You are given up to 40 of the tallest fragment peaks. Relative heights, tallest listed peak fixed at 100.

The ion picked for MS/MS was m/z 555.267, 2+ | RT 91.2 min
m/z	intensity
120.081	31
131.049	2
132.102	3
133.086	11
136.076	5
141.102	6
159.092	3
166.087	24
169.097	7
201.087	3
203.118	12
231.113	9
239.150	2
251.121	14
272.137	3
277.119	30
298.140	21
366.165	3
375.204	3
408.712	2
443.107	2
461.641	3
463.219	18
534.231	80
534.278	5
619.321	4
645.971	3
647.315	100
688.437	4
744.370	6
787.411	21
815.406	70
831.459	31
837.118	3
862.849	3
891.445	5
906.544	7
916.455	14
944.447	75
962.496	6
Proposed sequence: RDFDIPAEF
Confidence in the match: 0.99
Modified residues: none; Elemental formula: C51H72N12O16; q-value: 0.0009; Protein: Chloride intracellular channel protein 2 (CLIC2, O15247); Protein positions: 201-209; Measured neutral mass: 1108.519 Da; Residues the ladder does not order: R1-D2, F3-D4
Peak identities:
m/z 166.087: y_1
m/z 366.165: y_3
m/z 463.219: y_4
m/z 272.137: b_2
m/z 534.231: b_4
m/z 647.315: b_5
m/z 744.370: b_6
m/z 815.406: b_7
m/z 944.447: b_8
m/z 277.119: y_2-H2O
m/z 619.321: a_5
m/z 787.411: a_7
m/z 916.455: a_8
m/z 141.102: int(PA-CO)
m/z 169.097: int(PA)
m/z 201.087: int(AE)
m/z 298.140: int(PAE)
m/z 120.081: imm F

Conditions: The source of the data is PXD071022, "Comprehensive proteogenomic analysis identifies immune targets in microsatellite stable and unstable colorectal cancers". Organism of origin: Homo sapiens. Sample details: material: primary tumor tissue (colon); clinical group: colorectal adenocarcinoma; extract: HLA class I peptides (W6/32 immunoprecipitation). Peptides analyzed as is, no protease digest. Note that the instrument was Orbitrap Ascend.